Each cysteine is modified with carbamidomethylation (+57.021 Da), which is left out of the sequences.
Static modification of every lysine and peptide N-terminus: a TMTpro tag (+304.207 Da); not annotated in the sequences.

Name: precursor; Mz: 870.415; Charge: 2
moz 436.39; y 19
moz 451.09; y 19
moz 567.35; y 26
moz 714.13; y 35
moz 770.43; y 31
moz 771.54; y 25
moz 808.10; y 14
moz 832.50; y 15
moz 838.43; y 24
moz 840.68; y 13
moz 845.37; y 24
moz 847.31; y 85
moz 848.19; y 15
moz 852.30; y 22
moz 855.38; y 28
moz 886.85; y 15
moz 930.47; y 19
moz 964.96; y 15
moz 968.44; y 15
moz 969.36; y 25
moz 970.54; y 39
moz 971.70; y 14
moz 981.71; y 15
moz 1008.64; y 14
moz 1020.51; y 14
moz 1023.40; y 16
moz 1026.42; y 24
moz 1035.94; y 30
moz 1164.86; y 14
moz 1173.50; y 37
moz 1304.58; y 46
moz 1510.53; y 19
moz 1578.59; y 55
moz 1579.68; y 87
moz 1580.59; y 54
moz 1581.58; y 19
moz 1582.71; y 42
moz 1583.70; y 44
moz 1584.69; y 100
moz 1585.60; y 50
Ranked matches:
#1 MMFMSS[Formyl]ATAFQR [outside chance]
#2 MMFMSSAT[Formyl]AFQR [outside chance]
#3 MMFMS[Formyl]SATAFQR [outside chance]
Localization is not certain.
Neutral mass: 1738.815 Da
Annotation for the leading candidate:
  436.39 b1
  567.35 b2
  845.37 b4
  1026.42 y9
  1173.50 y10
  1304.58 y11

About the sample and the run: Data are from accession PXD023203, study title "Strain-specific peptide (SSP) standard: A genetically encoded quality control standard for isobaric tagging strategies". The analysed material came from Mus musculus. Conditions of this sample: material: liver; mixed channels: liver from 8 mouse strains (129S1/SvImJ, A/J, C57BL/6J, CAST/EiJ, NOD/ShiLtJ, NZO/HlLtJ, PWK/PhJ, WSB/EiJ). The protease used was trypsin. Note that the data were acquired on Orbitrap Eclipse with CID fragmentation. Low-resolution MS/MS; allow 0.5 m/z on fragment masses.